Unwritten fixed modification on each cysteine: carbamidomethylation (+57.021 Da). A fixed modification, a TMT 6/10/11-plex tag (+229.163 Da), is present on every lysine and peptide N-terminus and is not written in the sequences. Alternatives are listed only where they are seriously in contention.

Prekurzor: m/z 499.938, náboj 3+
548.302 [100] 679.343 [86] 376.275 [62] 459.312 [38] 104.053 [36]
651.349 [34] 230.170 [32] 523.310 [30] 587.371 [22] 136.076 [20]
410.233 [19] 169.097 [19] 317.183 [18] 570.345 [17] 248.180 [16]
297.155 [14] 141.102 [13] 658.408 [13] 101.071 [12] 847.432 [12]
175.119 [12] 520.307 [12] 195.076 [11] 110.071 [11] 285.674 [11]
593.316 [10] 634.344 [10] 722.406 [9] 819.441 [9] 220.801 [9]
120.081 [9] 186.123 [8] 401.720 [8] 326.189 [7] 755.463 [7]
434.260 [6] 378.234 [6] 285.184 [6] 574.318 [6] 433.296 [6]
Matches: {"FGNMPAQM[+15.9949]K": "99%"}
Modifications: oxidation on M8
Calculated mass: 1496.7885 Da
Matched intensity: 80%
Neutral mass: 1496.792 Da
Order taken from the database: F1-G2
What each peak is:
101.07	imm Q
104.05	imm M
120.08	imm F
141.10	internal-PA-CO
169.10	internal-PA
230.17	whole tag
297.16	internal-PAQ
326.19	y3++
376.28	y1
378.23	y5-CH4SO++
401.72	y5-NH3++
410.23	y5++
434.26	b2
459.31	y2-CH4SO
520.31	a3
523.31	y2
548.30	b3
587.37	y3-CH4SO
634.34	y3-NH3
651.35	a4
658.41	y4-CH4SO
679.34	b4
722.41	y4
755.46	y5-CH4SO
819.44	a6
847.43	b6

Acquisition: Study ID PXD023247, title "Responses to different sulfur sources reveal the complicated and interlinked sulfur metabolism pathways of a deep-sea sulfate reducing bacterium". The analysed material came from Oceanidesulfovibrio marinus. Experimental condition: run type: fraction series; strain: CS1; material: cells. The peptides result from digestion with trypsin. The measurements used Q Exactive Plus as the mass spectrometer and HCD for fragmentation.